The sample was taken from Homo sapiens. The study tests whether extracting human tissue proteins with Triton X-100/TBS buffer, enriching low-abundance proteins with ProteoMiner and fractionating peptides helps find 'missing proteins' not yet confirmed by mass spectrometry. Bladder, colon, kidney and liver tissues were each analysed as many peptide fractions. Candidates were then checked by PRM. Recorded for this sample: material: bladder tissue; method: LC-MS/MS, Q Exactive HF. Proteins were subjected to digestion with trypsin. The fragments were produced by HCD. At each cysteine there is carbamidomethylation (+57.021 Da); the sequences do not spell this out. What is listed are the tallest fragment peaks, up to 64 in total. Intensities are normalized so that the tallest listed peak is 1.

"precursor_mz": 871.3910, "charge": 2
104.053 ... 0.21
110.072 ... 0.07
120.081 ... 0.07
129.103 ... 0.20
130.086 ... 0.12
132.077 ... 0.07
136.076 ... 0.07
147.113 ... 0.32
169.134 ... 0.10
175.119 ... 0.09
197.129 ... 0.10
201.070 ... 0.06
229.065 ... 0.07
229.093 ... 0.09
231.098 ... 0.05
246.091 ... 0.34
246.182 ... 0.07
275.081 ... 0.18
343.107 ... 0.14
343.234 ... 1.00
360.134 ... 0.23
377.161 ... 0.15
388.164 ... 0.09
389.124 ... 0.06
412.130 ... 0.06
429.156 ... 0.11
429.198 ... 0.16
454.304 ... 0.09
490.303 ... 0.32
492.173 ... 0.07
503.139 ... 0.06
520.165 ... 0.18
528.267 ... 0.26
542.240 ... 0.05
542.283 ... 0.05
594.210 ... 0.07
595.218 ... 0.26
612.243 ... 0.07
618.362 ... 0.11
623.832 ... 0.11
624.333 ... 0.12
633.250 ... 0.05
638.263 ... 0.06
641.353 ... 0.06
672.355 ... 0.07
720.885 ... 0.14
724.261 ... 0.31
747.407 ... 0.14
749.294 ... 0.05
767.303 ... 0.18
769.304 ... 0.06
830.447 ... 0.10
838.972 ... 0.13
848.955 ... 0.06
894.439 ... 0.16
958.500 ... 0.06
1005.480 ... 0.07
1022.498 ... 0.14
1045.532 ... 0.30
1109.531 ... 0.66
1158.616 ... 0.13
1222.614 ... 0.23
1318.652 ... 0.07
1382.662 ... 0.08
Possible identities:
  MNNCLSQM[+15.9949]EQFPVK (99%)
PTMs: oxidation on M8; Elemental formula: C72H116N20O24S3; Share of listed intensity explained: 66%; Protein match: E3 ubiquitin-protein ligase TRIP12 (TRIP12, Q14669); Species: Homo sapiens; Precursor neutral mass: 1740.767 Da; Residues the ladder does not order: M1-N2
Marked peaks:
104.053 ... 0.21 = imm(M)
110.072 ... 0.07 = ?
120.081 ... 0.07 = imm(F)
129.103 ... 0.20 = y(1)-H2O
130.086 ... 0.12 = y(1)-NH3
132.077 ... 0.07 = ?
136.076 ... 0.07 = ?
147.113 ... 0.32 = y(1)
169.134 ... 0.10 = int(PV-CO)
175.119 ... 0.09 = ?
197.129 ... 0.10 = int(PV)
201.070 ... 0.06 = ?
229.065 ... 0.07 = b(2)-NH3
229.093 ... 0.09 = int(NN)
231.098 ... 0.05 = ?
246.091 ... 0.34 = b(2)
246.182 ... 0.07 = y(2)
275.081 ... 0.18 = int(NC)
343.107 ... 0.14 = b(3)-NH3
343.234 ... 1.00 = y(3)
360.134 ... 0.23 = b(3)
377.161 ... 0.15 = ?
388.164 ... 0.09 = int(NCL)
389.124 ... 0.06 = int(NNC)
412.130 ... 0.06 = ?
429.156 ... 0.11 = ?
429.198 ... 0.16 = ?
454.304 ... 0.09 = ?
490.303 ... 0.32 = y(4)
492.173 ... 0.07 = a(4)
503.139 ... 0.06 = b(4)-NH3
520.165 ... 0.18 = b(4)
528.267 ... 0.26 = ?
542.240 ... 0.05 = ?
542.283 ... 0.05 = ?
594.210 ... 0.07 = ?
595.218 ... 0.26 = ?
612.243 ... 0.07 = ?
618.362 ... 0.11 = y(5)
623.832 ... 0.11 = ?
624.333 ... 0.12 = ?
633.250 ... 0.05 = b(5)
638.263 ... 0.06 = ?
641.353 ... 0.06 = ?
672.355 ... 0.07 = ?
720.885 ... 0.14 = ?
724.261 ... 0.31 = ?
747.407 ... 0.14 = y(6)
749.294 ... 0.05 = ?
767.303 ... 0.18 = ?
769.304 ... 0.06 = ?
830.447 ... 0.10 = y(7)-CH4SO
838.972 ... 0.13 = ?
848.955 ... 0.06 = ?
894.439 ... 0.16 = y(7)
958.500 ... 0.06 = y(8)-CH4SO
1005.480 ... 0.07 = y(8)-NH3
1022.498 ... 0.14 = y(8)
1045.532 ... 0.30 = y(9)-CH4SO
1109.531 ... 0.66 = y(9)
1158.616 ... 0.13 = y(10)-CH4SO
1222.614 ... 0.23 = y(10)
1318.652 ... 0.07 = y(11)-CH4SO
1382.662 ... 0.08 = ?